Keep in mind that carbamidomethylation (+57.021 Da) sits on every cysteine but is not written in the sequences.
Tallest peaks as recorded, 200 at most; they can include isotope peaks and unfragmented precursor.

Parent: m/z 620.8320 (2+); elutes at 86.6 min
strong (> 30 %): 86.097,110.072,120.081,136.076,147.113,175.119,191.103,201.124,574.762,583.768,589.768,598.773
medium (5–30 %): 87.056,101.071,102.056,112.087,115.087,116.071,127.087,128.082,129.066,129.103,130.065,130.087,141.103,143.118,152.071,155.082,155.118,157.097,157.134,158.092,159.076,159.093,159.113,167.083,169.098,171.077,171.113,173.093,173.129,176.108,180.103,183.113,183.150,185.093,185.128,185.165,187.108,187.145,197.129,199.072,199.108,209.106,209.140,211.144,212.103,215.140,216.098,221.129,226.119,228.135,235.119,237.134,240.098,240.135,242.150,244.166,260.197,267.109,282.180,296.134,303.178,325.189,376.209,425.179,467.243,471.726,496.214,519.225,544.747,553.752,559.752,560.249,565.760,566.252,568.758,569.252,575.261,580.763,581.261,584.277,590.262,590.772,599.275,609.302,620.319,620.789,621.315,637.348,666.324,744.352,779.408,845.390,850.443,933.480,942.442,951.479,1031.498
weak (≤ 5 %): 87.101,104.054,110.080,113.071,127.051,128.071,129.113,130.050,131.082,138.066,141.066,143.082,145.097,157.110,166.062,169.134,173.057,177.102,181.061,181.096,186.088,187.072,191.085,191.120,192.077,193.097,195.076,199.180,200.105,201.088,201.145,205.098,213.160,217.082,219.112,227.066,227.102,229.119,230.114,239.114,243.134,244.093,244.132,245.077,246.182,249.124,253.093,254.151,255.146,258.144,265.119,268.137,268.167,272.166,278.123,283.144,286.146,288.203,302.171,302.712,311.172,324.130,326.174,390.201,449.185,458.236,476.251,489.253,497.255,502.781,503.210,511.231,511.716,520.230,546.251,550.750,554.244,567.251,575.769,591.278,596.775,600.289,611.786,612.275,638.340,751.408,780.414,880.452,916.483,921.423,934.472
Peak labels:
mz,ion
191.103,y2
159.076,b2
296.134,b3
425.179,b4
496.214,b5
609.302,b6
666.324,b7
779.408,b8
390.201,b8^2
850.443,b9
951.479,b10
476.251,b10^2
173.093,y2-H2O
141.066,b2-H2O
278.123,b3-H2O
933.480,b10-H2O
467.243,b10-H2O^2
131.082,a2
268.137,a3
751.408,a8
242.150,internal AIG
302.171,internal TVT
86.097,Imm-L/I
102.056,Imm-E
110.072,Imm-H
87.101,Imm-L/I isotope
780.414,b8 isotope
Putative peptide: ASHEAIGLATVTA - 99%
Elemental formula: C53H89N15O19
Calculated monoisotopic mass: 1239.6459 Da
Mass error: +2.8 ppm
Intensity explained: 21%
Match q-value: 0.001
Protein's organism: Caenorhabditis elegans
Measured neutral mass: 1239.649 Da
Peptide ends: one end was not made by the enzyme
Residues the ladder does not order: A1-S2, T12-A13

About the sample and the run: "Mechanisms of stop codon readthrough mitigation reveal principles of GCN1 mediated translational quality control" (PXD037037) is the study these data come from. Organisms in this study: Caenorhabditis elegans and Homo sapiens. The digesting enzyme was trypsin. The fragmentation method was HCD, and the measurements were made on Q Exactive HF.